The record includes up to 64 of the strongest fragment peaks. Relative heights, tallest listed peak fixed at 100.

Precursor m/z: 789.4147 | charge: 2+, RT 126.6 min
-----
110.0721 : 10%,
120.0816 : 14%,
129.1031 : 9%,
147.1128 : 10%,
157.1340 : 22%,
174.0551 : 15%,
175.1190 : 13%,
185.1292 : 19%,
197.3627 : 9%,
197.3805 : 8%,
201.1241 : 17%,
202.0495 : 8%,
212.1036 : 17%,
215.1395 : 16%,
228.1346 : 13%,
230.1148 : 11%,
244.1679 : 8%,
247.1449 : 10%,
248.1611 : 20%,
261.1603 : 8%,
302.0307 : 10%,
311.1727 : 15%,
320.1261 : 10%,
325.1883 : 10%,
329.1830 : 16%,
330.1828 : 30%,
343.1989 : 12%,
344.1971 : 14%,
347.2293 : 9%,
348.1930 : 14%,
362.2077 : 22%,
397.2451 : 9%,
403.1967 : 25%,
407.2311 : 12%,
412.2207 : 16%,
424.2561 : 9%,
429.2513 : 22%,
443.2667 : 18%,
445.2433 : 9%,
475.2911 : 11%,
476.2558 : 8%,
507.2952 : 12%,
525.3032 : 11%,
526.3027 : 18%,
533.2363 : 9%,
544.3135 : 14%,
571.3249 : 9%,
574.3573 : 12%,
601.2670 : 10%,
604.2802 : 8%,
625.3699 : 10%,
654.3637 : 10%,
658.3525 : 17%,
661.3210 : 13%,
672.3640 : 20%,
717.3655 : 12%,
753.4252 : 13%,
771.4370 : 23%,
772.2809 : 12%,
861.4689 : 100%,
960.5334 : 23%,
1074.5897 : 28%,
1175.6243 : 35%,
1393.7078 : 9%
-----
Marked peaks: y1 147.1128 | y2 248.1611 | y3 347.2293 | y4 475.2911 | y5 574.3573 | y8 861.4689 | y9 960.5334 | y10 1074.5897 | y11 1175.6243 | y12 1393.7078 | b2 185.1292 | b3 403.1967 | b6 717.3655 | y1-H2O 129.1031 | b5-NH3 601.2670 | a2 157.1340 | int(QVT-H2O) 311.1727 | int(QVT) 329.1830 | int(W[Dioxidation]TNV) 533.2363
Sequences that fit: {"LAW[Dioxidation]TNVASEVQVTK": "good"}
Elemental formula: C69H112N18O24
Precursor error: +3.3 ppm
Intensity explained: 40%
Source protein: Titin (TTN, Q8WZ42)
Location: 22527-22540
Neutral mass: 1576.815 Da
Order not fixed by the main ion series: L1-A2, A7-E9

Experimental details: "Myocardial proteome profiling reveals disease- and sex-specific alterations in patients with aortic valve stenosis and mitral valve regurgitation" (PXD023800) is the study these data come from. Origin (species): Homo sapiens. Sample details: run type: pooled QC; method: Q Exactive HF-X, label-free data-dependent acquisition, unfractionated. The peptides result from digestion with trypsin. Fragmentation | HCD.